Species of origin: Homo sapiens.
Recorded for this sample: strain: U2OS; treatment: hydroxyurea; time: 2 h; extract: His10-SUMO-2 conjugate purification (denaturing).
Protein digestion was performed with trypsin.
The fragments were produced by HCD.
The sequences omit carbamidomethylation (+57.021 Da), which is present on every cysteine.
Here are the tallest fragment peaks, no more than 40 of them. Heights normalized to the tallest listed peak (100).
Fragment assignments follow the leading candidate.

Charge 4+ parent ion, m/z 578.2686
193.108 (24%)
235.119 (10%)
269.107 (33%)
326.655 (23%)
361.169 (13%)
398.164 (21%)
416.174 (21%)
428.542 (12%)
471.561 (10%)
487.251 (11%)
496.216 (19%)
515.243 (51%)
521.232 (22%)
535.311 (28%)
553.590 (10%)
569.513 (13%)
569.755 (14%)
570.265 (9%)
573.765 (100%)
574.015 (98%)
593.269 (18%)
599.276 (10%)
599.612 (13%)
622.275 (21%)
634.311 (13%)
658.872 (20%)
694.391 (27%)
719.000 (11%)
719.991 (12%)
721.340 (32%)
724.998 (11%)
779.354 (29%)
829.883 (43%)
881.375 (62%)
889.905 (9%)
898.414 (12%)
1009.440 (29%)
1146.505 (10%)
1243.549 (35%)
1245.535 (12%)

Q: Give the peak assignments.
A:
y3	521.232
y4	634.311
y5	721.340
y5(2+)	361.169
y6	881.375
y7	1009.440
y8	1146.505
y9	1243.549
y9(2+)	622.275
y12(2+)	779.354
y13(2+)	829.883
y13(3+)	553.590
y14(2+)	898.414
y14(3+)	599.276
y17(3+)	724.998
b2	269.107
b3	416.174
b4	515.243
b5(2+)	326.655
y7-H2O(2+)	496.216
y14-NH3(2+)	889.905
b3-H2O	398.164
a4	487.251
parent-H2O(4+)	573.765
parent-NH3(4+)	574.015
int PH	235.119
y14(3+) M+1	599.612

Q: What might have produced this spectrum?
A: HMFVHTGEKPHQCSICWR
Reliability: high, 99%

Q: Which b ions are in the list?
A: b2, b3, b4 and b5.

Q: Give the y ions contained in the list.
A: y3, y4, y5, y6, y7, y8, y9, y12, y13, y14 and y17.

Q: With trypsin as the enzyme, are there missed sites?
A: Zero.